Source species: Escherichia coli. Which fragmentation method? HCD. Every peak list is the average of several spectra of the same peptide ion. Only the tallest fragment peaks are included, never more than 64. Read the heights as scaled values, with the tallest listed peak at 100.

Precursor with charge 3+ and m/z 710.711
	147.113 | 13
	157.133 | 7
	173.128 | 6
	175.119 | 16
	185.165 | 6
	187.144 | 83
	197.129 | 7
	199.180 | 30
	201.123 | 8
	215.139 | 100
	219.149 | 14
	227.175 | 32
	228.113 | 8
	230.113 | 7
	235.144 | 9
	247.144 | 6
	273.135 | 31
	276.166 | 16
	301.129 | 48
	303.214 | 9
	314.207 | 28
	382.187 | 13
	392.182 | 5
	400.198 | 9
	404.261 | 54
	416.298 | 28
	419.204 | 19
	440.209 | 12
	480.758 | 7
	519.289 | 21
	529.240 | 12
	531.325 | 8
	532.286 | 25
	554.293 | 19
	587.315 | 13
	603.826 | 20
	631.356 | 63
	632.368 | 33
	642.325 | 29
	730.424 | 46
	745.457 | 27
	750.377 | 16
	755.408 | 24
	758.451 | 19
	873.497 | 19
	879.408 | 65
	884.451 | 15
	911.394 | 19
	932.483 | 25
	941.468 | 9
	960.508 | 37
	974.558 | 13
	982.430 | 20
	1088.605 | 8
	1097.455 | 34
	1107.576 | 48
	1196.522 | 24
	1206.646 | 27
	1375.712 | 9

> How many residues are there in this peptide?
Residues: 18.

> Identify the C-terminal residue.
K, that is, lysine.

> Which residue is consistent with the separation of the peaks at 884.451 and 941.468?
For a gap of 57.017, the match is glycine (G), with residue mass 57.021.

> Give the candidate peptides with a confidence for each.
- HYVELLEGTNTQLLDTRK, high, 99%

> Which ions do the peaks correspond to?
147.113 = y1 | 273.135 = a2 | 301.129 = b2 | 303.214 = y2 | 382.187 = b3-18 | 392.182 = internal-YVE | 400.198 = b3 | 404.261 = y3 | 519.289 = y4 | 529.240 = b4 | 632.368 = y5 | 642.325 = b5 | 745.457 = y6 | 755.408 = b6 | 884.451 = b7 | 941.468 = b8 | 974.558 = y8 | 1088.605 = y9 | 1375.712 = y12

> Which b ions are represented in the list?
b2, b3, b4, b5, b6, b7 and b8.

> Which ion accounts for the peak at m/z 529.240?
That's b4 at m/z 529.240, in other words the first 4 residues (HYVE), charge 1+.